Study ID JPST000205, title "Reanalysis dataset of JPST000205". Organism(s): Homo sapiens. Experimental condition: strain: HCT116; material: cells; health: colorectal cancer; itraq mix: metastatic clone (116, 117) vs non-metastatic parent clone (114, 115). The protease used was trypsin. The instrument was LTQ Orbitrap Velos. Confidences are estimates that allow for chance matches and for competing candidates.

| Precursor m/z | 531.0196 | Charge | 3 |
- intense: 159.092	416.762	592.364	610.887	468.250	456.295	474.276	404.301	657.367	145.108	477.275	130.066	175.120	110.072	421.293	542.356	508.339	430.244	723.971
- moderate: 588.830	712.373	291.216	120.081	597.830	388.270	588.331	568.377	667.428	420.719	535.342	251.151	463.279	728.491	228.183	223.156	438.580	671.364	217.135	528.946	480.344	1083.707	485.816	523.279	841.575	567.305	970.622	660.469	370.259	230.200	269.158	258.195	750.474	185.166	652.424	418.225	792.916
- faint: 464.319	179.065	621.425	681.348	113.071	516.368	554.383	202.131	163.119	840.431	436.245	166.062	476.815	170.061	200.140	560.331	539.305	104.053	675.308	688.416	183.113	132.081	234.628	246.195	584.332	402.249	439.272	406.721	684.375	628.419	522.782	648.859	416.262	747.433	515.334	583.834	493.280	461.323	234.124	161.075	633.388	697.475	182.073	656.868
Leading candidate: [iTRAQ4plex]-LIHLEIK[iTRAQ4plex]PAIR
Estimated confidence: 0.90
Mods: an iTRAQ 4-plex tag on the N-terminus and an iTRAQ 4-plex tag on K7 | Monoisotopic mass: 1590.0225 Da | Matched intensity: 28% | Bonds covered: 9 of 10 | Order not shown by the fragments: P8-A9
Peak annotations: 175.120 y1 | 456.295 y4 | 728.491 y5 | 841.575 y6 | 421.293 y6(2+) | 970.622 y7 | 485.816 y7(2+) | 1083.707 y8 | 542.356 y8(2+) | 610.887 y9(2+) | 667.428 y10(2+) | 258.195 b1 | 508.339 b3 | 621.425 b4 | 750.474 b5 | 568.377 b7(2+) | 652.424 b9(2+) | 439.272 y4-NH3 | 230.200 a1 | 480.344 a3 | 493.280 IHLE internal | 515.334 EIK[iTRAQ4plex] internal | 554.383 IK[iTRAQ4plex]PA internal | 628.419 LEIK[iTRAQ4plex] internal | 110.072 imm H